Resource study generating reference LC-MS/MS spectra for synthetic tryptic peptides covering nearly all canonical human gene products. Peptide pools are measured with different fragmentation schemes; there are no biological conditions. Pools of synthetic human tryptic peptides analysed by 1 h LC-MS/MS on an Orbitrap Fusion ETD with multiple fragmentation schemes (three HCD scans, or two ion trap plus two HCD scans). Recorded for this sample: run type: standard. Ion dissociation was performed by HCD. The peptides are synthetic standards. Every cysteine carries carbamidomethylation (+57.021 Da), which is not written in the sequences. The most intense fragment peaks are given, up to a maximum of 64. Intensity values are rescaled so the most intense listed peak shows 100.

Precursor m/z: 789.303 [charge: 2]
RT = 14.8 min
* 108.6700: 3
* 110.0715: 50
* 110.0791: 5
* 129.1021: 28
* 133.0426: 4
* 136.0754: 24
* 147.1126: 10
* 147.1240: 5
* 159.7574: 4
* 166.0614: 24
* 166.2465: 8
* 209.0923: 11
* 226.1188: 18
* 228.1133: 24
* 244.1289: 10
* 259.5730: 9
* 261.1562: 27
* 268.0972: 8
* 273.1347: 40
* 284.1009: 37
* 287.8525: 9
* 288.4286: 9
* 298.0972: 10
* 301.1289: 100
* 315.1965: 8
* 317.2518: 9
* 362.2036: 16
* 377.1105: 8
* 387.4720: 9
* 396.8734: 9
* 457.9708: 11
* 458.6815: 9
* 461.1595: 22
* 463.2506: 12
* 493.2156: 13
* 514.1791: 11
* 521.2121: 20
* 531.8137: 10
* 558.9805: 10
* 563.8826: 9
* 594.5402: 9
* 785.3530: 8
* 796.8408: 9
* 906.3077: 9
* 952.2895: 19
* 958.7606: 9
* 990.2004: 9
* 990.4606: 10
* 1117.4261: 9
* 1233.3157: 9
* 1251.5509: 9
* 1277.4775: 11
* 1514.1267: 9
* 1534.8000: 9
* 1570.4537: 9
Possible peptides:
1. YHCTDCDYTTNK (99%)
Formula: C64H92N18O25S2
Matched intensity: 48%
Cleavages seen: 7 of 11
Precursor neutral mass: 1576.591 Da
Order not shown by the fragments: Y1-H2, T4-D7
Annotation:
- 147.1126: y1
- 261.1562: y2
- 362.2036: y3
- 463.2506: y4
- 1277.4775: y10
- 301.1289: b2
- 461.1595: b3
- 952.2895: b7
- 129.1021: y1-H2O
- 244.1289: y2-NH3
- 273.1347: a2
- 298.0972: internal HC
- 377.1105: internal CTD
- 110.0715: immonium H
- 133.0426: immonium C(cam)
- 136.0754: immonium Y